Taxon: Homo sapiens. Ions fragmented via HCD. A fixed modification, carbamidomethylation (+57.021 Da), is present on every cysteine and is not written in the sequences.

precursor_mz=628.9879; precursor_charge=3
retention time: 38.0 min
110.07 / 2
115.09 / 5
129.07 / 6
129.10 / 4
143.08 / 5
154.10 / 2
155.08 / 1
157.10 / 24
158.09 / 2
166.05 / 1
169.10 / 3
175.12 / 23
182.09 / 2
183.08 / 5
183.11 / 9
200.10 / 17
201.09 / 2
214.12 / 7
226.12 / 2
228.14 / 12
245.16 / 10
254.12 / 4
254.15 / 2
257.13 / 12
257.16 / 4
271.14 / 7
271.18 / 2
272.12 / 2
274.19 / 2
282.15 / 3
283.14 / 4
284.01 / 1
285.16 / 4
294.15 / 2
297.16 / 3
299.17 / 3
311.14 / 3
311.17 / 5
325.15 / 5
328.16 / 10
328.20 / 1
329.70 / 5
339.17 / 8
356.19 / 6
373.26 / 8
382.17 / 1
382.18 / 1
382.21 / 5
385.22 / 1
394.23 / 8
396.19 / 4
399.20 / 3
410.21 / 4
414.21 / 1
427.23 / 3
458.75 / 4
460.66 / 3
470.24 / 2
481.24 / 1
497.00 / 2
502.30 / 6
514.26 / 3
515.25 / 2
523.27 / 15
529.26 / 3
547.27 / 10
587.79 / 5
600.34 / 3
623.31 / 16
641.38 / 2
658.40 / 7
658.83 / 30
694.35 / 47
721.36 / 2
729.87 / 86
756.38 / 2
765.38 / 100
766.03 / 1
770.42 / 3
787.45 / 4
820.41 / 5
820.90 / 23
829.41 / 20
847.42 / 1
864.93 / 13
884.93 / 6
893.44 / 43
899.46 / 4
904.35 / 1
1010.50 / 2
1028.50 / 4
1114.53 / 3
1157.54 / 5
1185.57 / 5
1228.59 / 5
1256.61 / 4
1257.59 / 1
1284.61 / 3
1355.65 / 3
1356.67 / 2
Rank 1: VGAQAAAAAEEEEREVVR [0.99]
Theoretical neutral mass: 1883.9337 Da
Mass error: +4.3 ppm
Matched intensity: 83%
Cleavages seen: 17 of 17
Order not fixed by the main ion series: none
Annotation: 115.09 internal AA-CO, 129.07 internal GA, 129.10 a2, 143.08 internal AA, 157.10 b2, 158.09 y1-NH3, 175.12 y1, 183.08 internal AE-H2O, 200.10 internal AQ, 201.09 internal AE, 214.12 internal AAA, 228.14 b3, 254.12 internal AAE-H2O, 257.13 internal GAQ, 257.16 y2-NH3, 271.14 internal AQA, 272.12 internal AAE, 274.19 y2, 285.16 internal AAAA, 328.16 internal GAQA, 328.20 a4, 329.70 y5 2+, 339.17 b4-NH3, 356.19 b4, 373.26 y3, 385.22 y6-H2O 2+, 394.23 y6 2+, 410.21 b5-NH3, 427.23 b5, 458.75 y7 2+, 481.24 b6-NH3, 502.30 y4, 514.26 y8-H2O 2+, 523.27 y8 2+, 587.79 y9 2+, 623.31 y10 2+, 641.38 y5-NH3, 658.40 y5, 658.83 y11 2+, 694.35 y12 2+, 721.36 y13-NH3 2+, 729.87 y13 2+, 756.38 y14-H2O 2+, 765.38 y14 2+, 770.42 y6-NH3, 787.45 y6, 820.41 y15-H2O 2+, 820.90 y15-NH3 2+, 829.41 y15 2+, 847.42 b17-NH3 2+, 864.93 y16 2+, 884.93 y17-NH3 2+, 893.44 y17 2+, 899.46 y7-NH3, 1028.50 y8-NH3, 1157.54 y9-NH3, 1228.59 y10-NH3